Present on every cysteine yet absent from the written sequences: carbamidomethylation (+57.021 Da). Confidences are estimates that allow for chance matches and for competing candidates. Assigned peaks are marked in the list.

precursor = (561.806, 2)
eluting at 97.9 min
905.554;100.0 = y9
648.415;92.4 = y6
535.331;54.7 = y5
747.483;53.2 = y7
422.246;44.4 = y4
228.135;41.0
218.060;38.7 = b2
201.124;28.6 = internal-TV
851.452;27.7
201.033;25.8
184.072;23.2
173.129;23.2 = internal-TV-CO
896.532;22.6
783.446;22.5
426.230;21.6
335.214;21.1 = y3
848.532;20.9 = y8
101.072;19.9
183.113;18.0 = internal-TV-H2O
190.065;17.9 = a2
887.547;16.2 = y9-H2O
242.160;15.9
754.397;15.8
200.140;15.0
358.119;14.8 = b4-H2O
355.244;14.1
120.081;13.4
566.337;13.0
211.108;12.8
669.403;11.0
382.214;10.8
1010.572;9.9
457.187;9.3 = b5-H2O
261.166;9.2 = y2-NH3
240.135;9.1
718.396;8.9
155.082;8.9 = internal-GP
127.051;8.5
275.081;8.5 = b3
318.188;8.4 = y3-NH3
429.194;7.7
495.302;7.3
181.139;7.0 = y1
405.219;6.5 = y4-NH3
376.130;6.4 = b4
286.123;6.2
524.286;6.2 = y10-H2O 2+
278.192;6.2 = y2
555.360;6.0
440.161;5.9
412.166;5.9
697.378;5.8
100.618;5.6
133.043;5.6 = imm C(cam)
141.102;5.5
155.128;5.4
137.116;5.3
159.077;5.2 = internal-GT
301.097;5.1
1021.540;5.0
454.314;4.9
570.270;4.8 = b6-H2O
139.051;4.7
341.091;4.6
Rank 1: GCGTVLLSGPR[+6.0201]
Match probability: 99%
Modified residues: a heavy SILAC label on R11; Bonds covered: 9 of 10; From protein: Large ribosomal subunit protein eL18 (RPL18, Q07020); Protein positions: 133-143; Species: Homo sapiens; Observed mass: 1121.597 Da

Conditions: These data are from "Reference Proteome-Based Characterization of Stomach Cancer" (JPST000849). The specimen is from Homo sapiens. Protease used: trypsin. Fragment spectra were generated by HCD and measured on Q Exactive.